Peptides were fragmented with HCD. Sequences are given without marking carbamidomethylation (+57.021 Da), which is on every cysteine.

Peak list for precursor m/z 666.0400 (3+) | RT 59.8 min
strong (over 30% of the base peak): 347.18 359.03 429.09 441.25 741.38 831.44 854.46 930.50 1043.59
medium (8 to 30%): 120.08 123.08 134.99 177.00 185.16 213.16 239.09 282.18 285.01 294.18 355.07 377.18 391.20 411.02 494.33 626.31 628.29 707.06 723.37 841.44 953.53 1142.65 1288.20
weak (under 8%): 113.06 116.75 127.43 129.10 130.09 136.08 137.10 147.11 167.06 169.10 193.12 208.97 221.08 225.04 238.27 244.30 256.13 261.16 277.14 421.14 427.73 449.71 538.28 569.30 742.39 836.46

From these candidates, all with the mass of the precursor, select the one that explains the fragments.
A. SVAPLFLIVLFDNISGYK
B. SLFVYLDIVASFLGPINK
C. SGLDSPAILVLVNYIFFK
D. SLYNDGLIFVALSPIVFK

The peptide is SGLDSPAILVLVNYIFFK (C). b and y ions matched: 1 for A, 2 for B, 11 for C and 2 for D.

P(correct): 99%
Labelled peaks: {"y1": 147.11, "y2": 294.18, "y3": 441.25, "y6": 831.44, "y7": 930.50, "y8": 1043.59, "y9": 1142.65, "b7": 628.29, "b8": 741.38, "b9": 854.46, "b10": 953.53, "y1-H2O": 129.10, "y1-NH3": 130.09, "b8-H2O": 723.37, "internal PA": 169.10, "internal LV-CO": 185.16, "internal LV": 213.16, "internal SPA": 256.13, "internal IF": 261.16, "internal PAI": 282.18, "internal VNY": 377.18, "internal NYI": 391.20, "internal PAILV": 494.33, "F immonium": 120.08, "Y immonium": 136.08}